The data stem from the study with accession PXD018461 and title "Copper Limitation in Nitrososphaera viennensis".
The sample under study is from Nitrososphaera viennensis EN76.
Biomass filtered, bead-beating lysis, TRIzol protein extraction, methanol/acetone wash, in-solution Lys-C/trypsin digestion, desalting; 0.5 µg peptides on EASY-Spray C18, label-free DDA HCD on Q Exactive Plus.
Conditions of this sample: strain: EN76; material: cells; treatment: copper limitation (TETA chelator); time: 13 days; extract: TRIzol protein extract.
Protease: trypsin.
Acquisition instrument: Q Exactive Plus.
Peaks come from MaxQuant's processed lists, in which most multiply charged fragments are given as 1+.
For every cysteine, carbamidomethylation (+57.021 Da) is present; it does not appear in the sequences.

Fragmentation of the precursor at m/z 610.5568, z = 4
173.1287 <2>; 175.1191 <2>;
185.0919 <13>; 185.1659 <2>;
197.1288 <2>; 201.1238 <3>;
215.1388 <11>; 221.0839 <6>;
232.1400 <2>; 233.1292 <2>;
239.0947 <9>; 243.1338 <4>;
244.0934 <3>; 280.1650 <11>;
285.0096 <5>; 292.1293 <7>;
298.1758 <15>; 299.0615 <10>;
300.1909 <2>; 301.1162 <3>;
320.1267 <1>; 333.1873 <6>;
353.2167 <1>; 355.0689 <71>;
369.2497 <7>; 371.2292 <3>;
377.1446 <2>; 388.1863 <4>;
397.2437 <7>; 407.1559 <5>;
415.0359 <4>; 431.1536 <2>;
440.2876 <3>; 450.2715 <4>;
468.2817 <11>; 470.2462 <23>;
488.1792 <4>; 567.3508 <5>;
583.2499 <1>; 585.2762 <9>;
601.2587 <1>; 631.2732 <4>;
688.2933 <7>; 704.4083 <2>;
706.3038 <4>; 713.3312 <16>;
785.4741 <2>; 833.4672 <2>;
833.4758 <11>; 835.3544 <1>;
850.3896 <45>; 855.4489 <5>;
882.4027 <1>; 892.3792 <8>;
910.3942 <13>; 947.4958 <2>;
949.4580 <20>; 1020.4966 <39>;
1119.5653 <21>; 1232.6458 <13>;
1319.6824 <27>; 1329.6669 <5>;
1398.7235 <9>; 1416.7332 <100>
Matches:
1. ELYQDGFGIPSLVAVHQDHTGR | high
Modifications: none
Precursor mass error: +0.1 ppm
Matched intensity: 75%
Protein: Ketol-acid reductoisomerase (NADP(+)) (ilvC, A0A060HPS6)
Residues: 140-161
Precursor neutral mass: 2438.198 Da
Residues the ladder does not order: E1-L2, Y3-G6, F7-G8
Peak labels:
175.1191 → y1
232.1400 → y2
333.1873 → y3
470.2462 → y4
585.2762 → y5
713.3312 → y6
850.3896 → y7
949.4580 → y8
1020.4966 → y9
1119.5653 → y10
1232.6458 → y11
1319.6824 → y12
1416.7332 → y13
243.1338 → b2
706.3038 → b6
910.3942 → b8
1398.7235 → y13-H2O
388.1863 → b3-H2O
631.2732 → b5-H2O
688.2933 → b6-H2O
835.3544 → b7-H2O
892.3792 → b8-H2O
215.1388 → a2
882.4027 → a8
173.1287 → internal SL-CO
185.0919 → internal PS
201.1238 → internal SL
244.0934 → internal QD
280.1650 → internal IPS-H2O
292.1293 → internal YQ
298.1758 → internal IPS
300.1909 → internal SLV
301.1162 → internal QDG
320.1267 → internal DGF
371.2292 → internal SLVA
377.1446 → internal DGFG
397.2437 → internal PSLV
407.1559 → internal YQD
468.2817 → internal PSLVA
567.3508 → internal PSLVAV